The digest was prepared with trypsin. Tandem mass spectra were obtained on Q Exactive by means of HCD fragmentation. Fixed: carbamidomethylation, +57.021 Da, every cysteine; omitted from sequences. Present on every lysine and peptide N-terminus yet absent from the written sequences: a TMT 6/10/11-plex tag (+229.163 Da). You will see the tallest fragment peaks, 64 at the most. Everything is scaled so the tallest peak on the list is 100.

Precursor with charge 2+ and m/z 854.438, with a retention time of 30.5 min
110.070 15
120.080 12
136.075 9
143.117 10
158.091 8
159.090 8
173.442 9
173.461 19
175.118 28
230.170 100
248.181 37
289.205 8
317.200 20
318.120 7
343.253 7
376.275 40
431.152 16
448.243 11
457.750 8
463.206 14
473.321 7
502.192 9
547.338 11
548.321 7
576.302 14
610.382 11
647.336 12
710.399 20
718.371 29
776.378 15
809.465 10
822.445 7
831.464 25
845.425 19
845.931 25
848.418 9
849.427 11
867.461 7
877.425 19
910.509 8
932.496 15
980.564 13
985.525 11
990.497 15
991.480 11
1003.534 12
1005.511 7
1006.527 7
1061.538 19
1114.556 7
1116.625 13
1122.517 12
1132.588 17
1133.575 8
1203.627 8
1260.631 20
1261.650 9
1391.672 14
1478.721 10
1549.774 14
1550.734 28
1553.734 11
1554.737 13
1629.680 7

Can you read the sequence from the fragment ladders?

Given a precursor m/z of 854.438 and a charge of 2+, the neutral mass equals 1706.861 Da.

y series, read from the C-terminus, beginning at water plus a proton (19.018):
y1 175.118: +156.100 = R
y3 463.206: +288.088 = possibly C(+57.02) + Q (order not shown)
y? 776.378: +313.172 = a stretch of undetermined residues
y? 877.425: +101.047 = T
y? 990.497: +113.072 = L/I
y? 1061.538: +71.041 = A
y? 1132.588: +71.050 = A
y? 1260.631: +128.043 = Q
y? 1391.672: +131.041 = M
What is left from the last y ion to MH+: 316.20 = S with the terminal +229.16

b series, read from the N-terminus, beginning at a proton (1.007):
b1 317.200: +316.193 = S with the terminal +229.16
b2 448.243: +131.043 = M
b3 576.302: +128.059 = Q
b4 647.336: +71.034 = A
b5 718.371: +71.035 = A
b6 831.464: +113.093 = L/I
b7 932.496: +101.032 = T
b8 1003.534: +71.038 = A
b9 1116.625: +113.091 = L/I

The complement of y 463.206 lies 129.04 from b 1116.625: E

These steps get as far as SMQAALTALE[288.088 Da]R, leaving the gaps open. Mass does not tell L from I, so L stands for either.

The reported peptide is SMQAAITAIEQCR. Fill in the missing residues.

- QC[Carbamidomethyl]: calculated 288.089, observed 288.088
Total: 1706.865 Da calculated, 1706.861 Da from the precursor.

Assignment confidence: confident
Peak labels:
158.091  y1-NH3
175.118  y1
230.170  whole tag
289.205  a1
317.200  b1
318.120  y2-NH3
448.243  b2
463.206  y3
576.302  b3
647.336  b4
718.371  b5
776.378  y6
831.464  b6
845.425  prec-H2O^2
845.931  prec-NH3^2
877.425  y7
932.496  b7
985.525  b8-H2O
990.497  y8
1003.534  b8
1061.538  y9
1114.556  y10-H2O
1116.625  b9
1132.588  y10
1260.631  y11
1391.672  y12